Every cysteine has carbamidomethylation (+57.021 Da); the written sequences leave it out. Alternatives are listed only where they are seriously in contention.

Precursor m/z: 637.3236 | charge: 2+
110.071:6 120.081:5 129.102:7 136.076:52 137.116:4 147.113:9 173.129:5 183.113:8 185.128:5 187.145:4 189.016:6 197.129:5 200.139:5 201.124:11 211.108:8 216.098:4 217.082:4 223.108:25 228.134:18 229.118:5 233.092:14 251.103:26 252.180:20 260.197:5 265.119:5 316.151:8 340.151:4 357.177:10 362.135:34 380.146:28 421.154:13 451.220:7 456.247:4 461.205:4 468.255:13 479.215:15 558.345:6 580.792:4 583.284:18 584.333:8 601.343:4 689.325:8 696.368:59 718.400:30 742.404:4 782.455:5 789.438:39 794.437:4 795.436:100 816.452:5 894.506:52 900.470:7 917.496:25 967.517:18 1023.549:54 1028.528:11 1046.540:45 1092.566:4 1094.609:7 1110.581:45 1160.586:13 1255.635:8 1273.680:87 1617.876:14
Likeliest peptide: YSEVVLDSEPK(+8.01)
Chance of being right: 99%
Modifications: a heavy SILAC label on K11
Molecular formula: C50[13C]6H88N10[15N]2O21
Theoretical neutral mass: 1272.6329 Da
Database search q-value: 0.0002
From protein: Signaling threshold-regulating transmembrane adapter 1 (SIT1, Q9Y3P8)
Protein positions: 148-158
Precursor neutral mass: 1272.633 Da
Residues whose order the peaks leave open: S8-E9, P10-K11
Fragment ions:
110.071 6 ?
120.081 5 ?
129.102 7 ?
136.076 52 imm(Y)
137.116 4 y1-H2O
147.113 9 ?
173.129 5 ?
183.113 8 ?
185.128 5 ?
187.145 4 ?
189.016 6 ?
197.129 5 ?
200.139 5 ?
201.124 11 internal EV-CO
211.108 8 internal EV-H2O
216.098 4 ?
217.082 4 internal SE
223.108 25 a2
228.134 18 ?
229.118 5 internal EV
233.092 14 b2-H2O
251.103 26 b2
252.180 20 y2
260.197 5 ?
265.119 5 ?
316.151 8 internal SEV
340.151 4 ?
357.177 10 ?
362.135 34 b3-H2O
380.146 28 b3
421.154 13 ?
451.220 7 a4
456.247 4 ?
461.205 4 b4-H2O
468.255 13 y4
479.215 15 b4
558.345 6 ?
580.792 4 ?
583.284 18 y5
584.333 8 ?
601.343 4 ?
689.325 8 ?
696.368 59 y6
718.400 30 ?
742.404 4 ?
782.455 5 ?
789.438 39 ?
794.437 4 ?
795.436 100 y7
816.452 5 ?
894.506 52 y8
900.470 7 ?
917.496 25 ?
967.517 18 ?
1023.549 54 y9
1028.528 11 ?
1046.540 45 ?
1092.566 4 y10-H2O
1094.609 7 ?
1110.581 45 y10
1160.586 13 ?
1255.635 8 ?
1273.680 87 ?
1617.876 14 ?

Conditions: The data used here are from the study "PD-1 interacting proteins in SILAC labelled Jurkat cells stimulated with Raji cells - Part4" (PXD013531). Material from Homo sapiens was analysed. Sample conditions: strain: Jurkat T cells with heavy-labelled Raji B cells; material: PD-1-OST affinity-purified complexes from cell lysate; extract: Strep-Tactin affinity purification. The digestion used trypsin. Spectra from Orbitrap Fusion Lumos. Processing: isotope clusters collapsed and converted to charge 1; other peaks left as measured.